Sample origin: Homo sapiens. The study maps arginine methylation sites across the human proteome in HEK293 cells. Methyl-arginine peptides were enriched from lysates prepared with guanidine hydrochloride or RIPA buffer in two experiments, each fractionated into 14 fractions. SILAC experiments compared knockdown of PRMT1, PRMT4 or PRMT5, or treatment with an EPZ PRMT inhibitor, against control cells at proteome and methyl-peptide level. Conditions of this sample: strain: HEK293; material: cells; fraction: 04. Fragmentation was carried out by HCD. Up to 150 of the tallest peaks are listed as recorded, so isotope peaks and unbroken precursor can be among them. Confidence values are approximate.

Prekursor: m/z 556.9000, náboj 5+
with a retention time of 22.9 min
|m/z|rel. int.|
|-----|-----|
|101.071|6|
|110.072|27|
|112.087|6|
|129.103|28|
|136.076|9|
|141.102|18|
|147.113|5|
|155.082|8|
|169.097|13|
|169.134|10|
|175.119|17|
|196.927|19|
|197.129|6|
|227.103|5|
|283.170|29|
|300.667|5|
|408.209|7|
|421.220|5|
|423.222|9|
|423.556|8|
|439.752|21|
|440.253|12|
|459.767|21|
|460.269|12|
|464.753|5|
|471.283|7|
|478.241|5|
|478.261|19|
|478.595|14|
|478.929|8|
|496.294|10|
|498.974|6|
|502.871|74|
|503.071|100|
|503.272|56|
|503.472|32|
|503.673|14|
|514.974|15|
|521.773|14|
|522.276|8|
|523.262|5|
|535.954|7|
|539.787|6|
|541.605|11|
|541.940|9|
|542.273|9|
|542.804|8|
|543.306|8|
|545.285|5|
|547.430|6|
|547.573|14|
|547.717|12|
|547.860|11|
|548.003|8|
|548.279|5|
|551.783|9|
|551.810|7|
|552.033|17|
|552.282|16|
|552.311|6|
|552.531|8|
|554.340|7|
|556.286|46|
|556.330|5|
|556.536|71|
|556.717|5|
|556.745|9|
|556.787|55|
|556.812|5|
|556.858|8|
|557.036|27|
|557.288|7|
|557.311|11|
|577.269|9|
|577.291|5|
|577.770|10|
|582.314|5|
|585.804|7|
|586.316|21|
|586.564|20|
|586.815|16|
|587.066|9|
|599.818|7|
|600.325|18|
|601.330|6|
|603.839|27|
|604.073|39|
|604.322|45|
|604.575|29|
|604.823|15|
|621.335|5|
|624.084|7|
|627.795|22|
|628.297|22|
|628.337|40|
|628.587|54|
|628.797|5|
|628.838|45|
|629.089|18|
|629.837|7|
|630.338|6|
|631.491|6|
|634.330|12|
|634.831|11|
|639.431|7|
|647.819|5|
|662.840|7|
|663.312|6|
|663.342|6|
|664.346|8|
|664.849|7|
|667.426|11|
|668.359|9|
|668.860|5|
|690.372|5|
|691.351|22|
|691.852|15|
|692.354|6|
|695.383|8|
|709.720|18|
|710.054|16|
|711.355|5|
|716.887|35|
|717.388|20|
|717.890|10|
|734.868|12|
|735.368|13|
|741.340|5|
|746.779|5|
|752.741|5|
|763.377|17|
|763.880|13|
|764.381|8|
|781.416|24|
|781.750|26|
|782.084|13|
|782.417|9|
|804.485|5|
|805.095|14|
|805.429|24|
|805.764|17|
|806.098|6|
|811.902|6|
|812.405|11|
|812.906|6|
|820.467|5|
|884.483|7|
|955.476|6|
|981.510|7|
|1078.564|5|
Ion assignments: y1 = 175.119; y7++ = 439.752; y8++ = 496.294; y10++ = 603.839; y11++ = 668.359; y12++ = 716.887; y12+++ = 478.261; y18+++ = 709.720; y20+++ = 781.416; y21+++ = 805.095; y22^5 = 502.871; y9-NH3++ = 551.810; imm(Q) = 101.071; imm(R-NH3) = 112.087; y7++ isotope = 440.253; y12+++ isotope = 478.595; y12+++ 2nd isotope = 478.929; y22^5 isotope = 503.071; y22^5 2nd isotope = 503.272; y22^5 3rd isotope = 503.472; y9-NH3++ isotope = 552.311; y11++ isotope = 668.860; y18+++ isotope = 710.054; y12++ isotope = 717.388; y12++ 2nd isotope = 717.890; y20+++ isotope = 781.750; y20+++ 2nd isotope = 782.084; y20+++ 3rd isotope = 782.417; y21+++ isotope = 805.429; y21+++ 2nd isotope = 805.764; y21+++ 3rd isotope = 806.098
Candidate: [Carbamyl]-KVPASQPRPESKPESQIPPQRPQR
Assignment confidence: 85%
Not ruled out: K[Carbamyl]VPASQPRPESKPESQIPPQRPQR [5%]
These differ only in where the modification sits.
Mods: carbamylation on the N-terminus | Theoretical neutral mass: 2779.4842 Da | Precursor mass error: -7.4 ppm | Protein: Ras GTPase-activating protein-binding protein 1 (G3BP1, Q13283) | Residues: 276-299